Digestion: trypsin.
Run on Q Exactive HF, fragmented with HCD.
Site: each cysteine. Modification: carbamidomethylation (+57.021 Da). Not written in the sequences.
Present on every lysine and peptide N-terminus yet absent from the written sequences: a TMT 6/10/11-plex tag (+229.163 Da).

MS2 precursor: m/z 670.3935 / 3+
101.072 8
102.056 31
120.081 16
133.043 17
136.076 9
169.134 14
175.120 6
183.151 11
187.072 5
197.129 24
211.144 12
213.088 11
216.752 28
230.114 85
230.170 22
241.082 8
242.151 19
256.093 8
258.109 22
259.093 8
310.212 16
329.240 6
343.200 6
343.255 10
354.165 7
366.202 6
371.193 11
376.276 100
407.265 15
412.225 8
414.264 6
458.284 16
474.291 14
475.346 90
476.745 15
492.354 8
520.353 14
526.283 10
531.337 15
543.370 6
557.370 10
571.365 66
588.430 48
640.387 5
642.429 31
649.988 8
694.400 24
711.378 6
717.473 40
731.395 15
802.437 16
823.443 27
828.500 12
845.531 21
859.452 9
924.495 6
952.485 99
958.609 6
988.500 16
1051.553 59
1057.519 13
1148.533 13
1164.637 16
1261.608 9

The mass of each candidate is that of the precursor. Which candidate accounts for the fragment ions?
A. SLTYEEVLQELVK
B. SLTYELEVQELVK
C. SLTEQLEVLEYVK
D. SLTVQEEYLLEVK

A, SLTYEEVLQELVK.

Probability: 0.99
Marked peaks: 376.276 y1+ +K | 475.346 y2+ +V | 588.430 y3+ +L | 717.473 y4+ +E | 845.531 y5+ +Q | 958.609 y6+ +L | 531.337 b3+ +SLT | 694.400 b4+ +Y | 823.443 b5+ +E | 952.485 b6+ +E | 1051.553 b7+ +V | 1164.637 b8+ +L | 828.500 y5-NH3+ | 414.264 y5-H2O++ | 924.495 a6+ | 230.114 int QE-CO | 241.082 int EE-H2O | 242.151 int LQ | 258.109 int QE | 259.093 int EE | 371.193 int LQE | 101.072 Q immonium | 102.056 E immonium | 136.076 Y immonium | 230.170 tag ion